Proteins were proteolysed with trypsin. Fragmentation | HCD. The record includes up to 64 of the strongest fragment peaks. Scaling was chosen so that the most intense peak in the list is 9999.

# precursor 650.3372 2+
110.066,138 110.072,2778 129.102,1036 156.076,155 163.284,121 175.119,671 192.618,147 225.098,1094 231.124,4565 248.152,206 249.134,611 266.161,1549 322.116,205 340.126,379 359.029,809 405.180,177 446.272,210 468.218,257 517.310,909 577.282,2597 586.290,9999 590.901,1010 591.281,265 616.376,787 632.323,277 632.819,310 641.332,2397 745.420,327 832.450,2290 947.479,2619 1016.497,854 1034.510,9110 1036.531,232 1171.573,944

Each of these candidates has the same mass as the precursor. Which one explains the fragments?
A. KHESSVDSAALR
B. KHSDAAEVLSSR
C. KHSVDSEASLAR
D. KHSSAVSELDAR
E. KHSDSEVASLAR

Option: E; peptide: KHSDSEVASLAR. Counting the matched b and y ions gives 6 for A, 8 for B, 8 for C, 6 for D and 12 for E.

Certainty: high, 99%
Interpreted peaks: imm(H) at 110.072 | y1 at 175.119 | HS internal at 225.098 | b2-H2O at 248.152 | b2-NH3 at 249.134 | b2 at 266.161 | HSD-H2O internal at 322.116 | HSD internal at 340.126 | y4 at 446.272 | b4 at 468.218 | y5 at 517.310 | y11-H2O++ at 577.282 | y11++ at 586.290 | y6 at 616.376 | p-H2O++ at 641.332 | y7 at 745.420 | y8 at 832.450 | y9 at 947.479 | y10-H2O at 1016.497 | y10 at 1034.510 | y11 at 1171.573